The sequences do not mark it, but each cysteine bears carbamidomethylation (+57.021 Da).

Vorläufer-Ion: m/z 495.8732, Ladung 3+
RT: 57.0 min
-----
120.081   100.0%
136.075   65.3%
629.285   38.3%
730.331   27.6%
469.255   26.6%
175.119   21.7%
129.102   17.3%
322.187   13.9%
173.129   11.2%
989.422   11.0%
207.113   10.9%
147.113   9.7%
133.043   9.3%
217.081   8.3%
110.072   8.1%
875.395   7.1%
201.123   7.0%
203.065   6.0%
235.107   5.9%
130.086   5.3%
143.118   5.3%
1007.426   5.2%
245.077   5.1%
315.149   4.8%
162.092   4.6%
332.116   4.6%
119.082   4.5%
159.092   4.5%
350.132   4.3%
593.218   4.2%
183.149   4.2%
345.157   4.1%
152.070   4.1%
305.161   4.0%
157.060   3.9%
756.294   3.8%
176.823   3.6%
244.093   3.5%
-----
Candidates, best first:
* FSDEGGYTCFFR: 0.99
Formula: C67H88N16O21S
Theoretical neutral mass: 1484.6031 Da
Error: -3.6 ppm
Share of listed intensity explained: 78%
Source protein: Myelin-oligodendrocyte glycoprotein (Mog, Q61885)
Position in protein: 118-129
Neutral mass: 1484.598 Da
Order not fixed by the main ion series: F1-S2
Marked peaks: 120.08 is immonium F; 133.04 is immonium C(cam); 136.08 is immonium Y; 175.12 is y1; 203.07 is internal SD; 207.11 is a2; 217.08 is internal DE-CO; 235.11 is b2; 244.09 is internal EGG; 245.08 is internal DE; 305.16 is y2-NH3; 315.15 is y4++; 322.19 is y2; 350.13 is b3; 469.26 is y3; 593.22 is b6; 629.29 is y4; 730.33 is y5; 875.40 is y6-H2O; 989.42 is y8-H2O; 1007.43 is y8

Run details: Species in the dataset: Homo sapiens and Mus musculus. The proteins were cleaved with trypsin. MS/MS fragmentation: HCD.